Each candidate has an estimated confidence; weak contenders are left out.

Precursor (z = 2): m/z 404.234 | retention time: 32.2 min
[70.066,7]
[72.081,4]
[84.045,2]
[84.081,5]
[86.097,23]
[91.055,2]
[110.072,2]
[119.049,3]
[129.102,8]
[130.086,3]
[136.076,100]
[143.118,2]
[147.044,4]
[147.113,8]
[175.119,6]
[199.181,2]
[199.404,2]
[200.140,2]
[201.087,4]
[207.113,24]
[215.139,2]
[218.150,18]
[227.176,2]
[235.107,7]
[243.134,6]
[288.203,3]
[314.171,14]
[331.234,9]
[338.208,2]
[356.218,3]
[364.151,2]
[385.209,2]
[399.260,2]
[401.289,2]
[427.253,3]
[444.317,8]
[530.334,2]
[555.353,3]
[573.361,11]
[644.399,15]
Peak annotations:
147.113,y1+
218.150,y2+
331.234,y3+
444.317,y4+
573.361,y5+
644.399,y6+
235.107,b2+
364.151,b3+
129.102,y1-H2O+
130.086,y1-NH3+
200.140,y2-H2O+
555.353,y5-H2O+
207.113,a2+
199.181,int. LI-CO
201.087,int. AE
215.139,int. EL-CO
227.176,int. LI
243.134,int. EL
314.171,int. AEL
338.208,int. ELI-H2O
356.218,int. ELI
427.253,int. AELI
84.045,imm E-H2O
84.081,imm K-NH3
86.097,imm L/I
136.076,imm Y
Sequence: YAELIAK
Estimated confidence: very strong
Modifications: none
Explained intensity: 87%
Backbone bonds with an ion: 6 of 6
Protein: Putative rhoptry associated membrane antigen (A0A3Q0KHA7)
Species: Schistosoma mansoni
Measured neutral mass: 806.453 Da

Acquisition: Sample species: Schistosoma mansoni. Recorded for this sample: material: esophageal fragment; time: adult, 45 days after mouse infection. Cleaved with trypsin.